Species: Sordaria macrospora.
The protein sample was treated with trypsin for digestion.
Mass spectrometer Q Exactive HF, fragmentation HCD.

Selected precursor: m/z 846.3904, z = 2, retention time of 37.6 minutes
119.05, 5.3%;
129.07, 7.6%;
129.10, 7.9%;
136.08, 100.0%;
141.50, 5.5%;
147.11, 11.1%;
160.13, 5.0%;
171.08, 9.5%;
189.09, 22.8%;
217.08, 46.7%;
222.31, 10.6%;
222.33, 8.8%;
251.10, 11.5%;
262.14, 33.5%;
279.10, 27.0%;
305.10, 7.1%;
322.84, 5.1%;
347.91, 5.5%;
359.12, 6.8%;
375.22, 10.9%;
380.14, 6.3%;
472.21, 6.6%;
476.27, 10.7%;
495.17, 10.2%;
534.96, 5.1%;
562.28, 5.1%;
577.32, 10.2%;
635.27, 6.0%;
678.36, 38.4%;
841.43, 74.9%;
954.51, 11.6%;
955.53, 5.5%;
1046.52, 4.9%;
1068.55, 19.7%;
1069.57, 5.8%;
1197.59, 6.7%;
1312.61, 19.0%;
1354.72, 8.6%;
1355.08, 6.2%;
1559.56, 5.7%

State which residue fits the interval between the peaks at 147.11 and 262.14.
The separation is 115.03, consistent with aspartate (D) at residue mass 115.03.

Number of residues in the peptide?
It contains 14 residues.

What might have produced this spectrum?
1. TDYDENIYTTTIDK (confidence 0.99)

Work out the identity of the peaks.
129.10 y1-H2O | 136.08 imm Y | 147.11 y1 | 189.09 a2 | 217.08 b2 | 251.10 internal DY-CO | 262.14 y2 | 279.10 internal DY | 359.12 internal DEN | 375.22 y3 | 380.14 b3 | 472.21 internal DENI | 476.27 y4 | 495.17 b4 | 577.32 y5 | 678.36 y6 | 841.43 y7 | 954.51 y8 | 1068.55 y9 | 1197.59 y10 | 1312.61 y11